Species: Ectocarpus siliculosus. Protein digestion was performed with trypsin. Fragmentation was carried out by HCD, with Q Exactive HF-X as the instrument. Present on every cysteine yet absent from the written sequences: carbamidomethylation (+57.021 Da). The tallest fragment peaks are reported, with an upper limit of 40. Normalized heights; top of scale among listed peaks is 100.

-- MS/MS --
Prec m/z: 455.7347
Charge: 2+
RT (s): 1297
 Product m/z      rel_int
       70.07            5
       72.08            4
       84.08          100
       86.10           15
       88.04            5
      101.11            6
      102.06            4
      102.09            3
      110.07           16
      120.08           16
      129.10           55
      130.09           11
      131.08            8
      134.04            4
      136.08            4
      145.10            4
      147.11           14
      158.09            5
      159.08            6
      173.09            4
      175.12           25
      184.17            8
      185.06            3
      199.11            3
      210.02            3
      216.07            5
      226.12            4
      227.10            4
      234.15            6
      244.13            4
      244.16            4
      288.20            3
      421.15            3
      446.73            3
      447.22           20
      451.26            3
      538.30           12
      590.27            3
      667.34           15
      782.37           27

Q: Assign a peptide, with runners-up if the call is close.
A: KDESYLR [very high]

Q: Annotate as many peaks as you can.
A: 84.08 is K-NH3 immonium | 782.37 is y_6+ | 175.12 is y_1+ | 447.22 is parent-NH3++ | 667.34 is y_5+ | 86.10 is L/I immonium | 538.30 is y_4+ | 101.11 is a_1+ | 88.04 is D immonium | 158.09 is y_1-NH3+ | 227.10 is b_2-NH3+ | 136.08 is Y immonium | 226.12 is b_2-H2O+ | 244.13 is b_2+ | 102.06 is E immonium | 288.20 is y_2+ | 446.73 is parent-H2O++ | 451.26 is y_3+